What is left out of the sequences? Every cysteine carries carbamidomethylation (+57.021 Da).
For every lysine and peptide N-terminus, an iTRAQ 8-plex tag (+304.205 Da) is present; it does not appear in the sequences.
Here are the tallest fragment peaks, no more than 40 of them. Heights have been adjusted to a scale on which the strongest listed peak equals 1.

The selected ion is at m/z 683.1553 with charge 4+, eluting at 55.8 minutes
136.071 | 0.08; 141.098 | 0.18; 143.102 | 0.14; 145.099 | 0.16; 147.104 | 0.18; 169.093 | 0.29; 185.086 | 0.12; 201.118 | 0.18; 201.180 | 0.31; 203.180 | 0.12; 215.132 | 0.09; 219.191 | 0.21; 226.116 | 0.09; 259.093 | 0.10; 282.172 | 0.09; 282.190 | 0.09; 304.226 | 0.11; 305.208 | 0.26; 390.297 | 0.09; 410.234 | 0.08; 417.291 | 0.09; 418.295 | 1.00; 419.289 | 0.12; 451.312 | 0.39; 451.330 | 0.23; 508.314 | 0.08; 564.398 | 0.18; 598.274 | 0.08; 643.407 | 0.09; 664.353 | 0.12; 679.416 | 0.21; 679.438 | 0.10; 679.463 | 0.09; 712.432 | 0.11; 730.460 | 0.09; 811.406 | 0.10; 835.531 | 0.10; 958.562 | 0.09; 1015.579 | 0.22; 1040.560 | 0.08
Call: IPAGSLDGLTTIVPALAGVN[+0.9840]IK - very likely
Modifications: deamidation on N20; Calculated mass: 2728.6200 Da; Precursor mass error: -10.2 ppm; Share of listed intensity explained: 36%; Bonds covered: 8 of 21; From protein: Uncharacterized protein (Ahy_A04g017068, A0A445D9V5); Order taken from the database: P2-G4, S5-D7, L9-A17, G18-V19
Ion assignments:
a1: 390.297
b1: 418.295
y1: 451.312
y2: 564.398
b4: 643.407
y3: 679.438
b5-H2O: 712.432
y5: 835.531
b7: 958.562
b8: 1015.579

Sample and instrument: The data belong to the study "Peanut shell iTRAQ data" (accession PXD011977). The sample was sourced from Arachis hypogaea. Sample details: run type: fraction series; material: shell; extract: high-pH reversed-phase peptide fraction; itraq channels: mixed treatment conditions. Cleaved with trypsin. Measured on TripleTOF 5600.